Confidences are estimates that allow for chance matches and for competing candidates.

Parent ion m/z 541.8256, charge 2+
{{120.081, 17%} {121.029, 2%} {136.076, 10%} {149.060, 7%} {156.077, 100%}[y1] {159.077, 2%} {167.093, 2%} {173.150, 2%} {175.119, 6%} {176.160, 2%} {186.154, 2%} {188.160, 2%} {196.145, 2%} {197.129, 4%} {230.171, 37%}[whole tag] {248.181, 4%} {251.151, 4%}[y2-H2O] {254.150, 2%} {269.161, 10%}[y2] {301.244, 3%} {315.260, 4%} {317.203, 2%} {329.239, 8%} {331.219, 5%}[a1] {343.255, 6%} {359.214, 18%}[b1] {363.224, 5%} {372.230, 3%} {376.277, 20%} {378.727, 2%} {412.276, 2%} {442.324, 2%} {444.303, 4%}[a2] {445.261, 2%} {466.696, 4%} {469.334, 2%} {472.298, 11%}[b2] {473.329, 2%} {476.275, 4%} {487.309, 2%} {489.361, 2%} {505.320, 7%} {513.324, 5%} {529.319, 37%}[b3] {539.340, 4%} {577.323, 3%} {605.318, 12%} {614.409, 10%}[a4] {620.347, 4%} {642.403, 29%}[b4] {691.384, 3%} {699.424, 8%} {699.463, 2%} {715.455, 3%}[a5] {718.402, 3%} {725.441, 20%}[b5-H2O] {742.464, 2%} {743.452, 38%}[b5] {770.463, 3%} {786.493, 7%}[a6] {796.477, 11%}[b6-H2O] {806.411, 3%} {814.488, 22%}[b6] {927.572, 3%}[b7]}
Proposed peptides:
  [TMT6plex]-ELGITALH (prob. 0.99)
Protein match: Small ribosomal subunit protein uS11 (Rps14, P62264); Position in protein: 87-94; Species: Mus musculus; Precursor neutral mass: 1081.637 Da; Termini: one end was not made by the enzyme; Residues the ladder does not order: none

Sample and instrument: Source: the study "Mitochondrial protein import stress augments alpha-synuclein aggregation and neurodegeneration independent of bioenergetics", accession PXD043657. Organism of origin: Mus musculus. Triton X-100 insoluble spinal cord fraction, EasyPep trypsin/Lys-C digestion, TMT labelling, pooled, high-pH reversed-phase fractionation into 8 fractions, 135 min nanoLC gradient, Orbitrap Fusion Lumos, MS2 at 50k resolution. Experimental condition: material: spinal cord, Triton X-100 insoluble fraction; extract: 0.5% Triton X-100 insoluble fraction. The proteins were cleaved with trypsin. Measured on Orbitrap Fusion Lumos.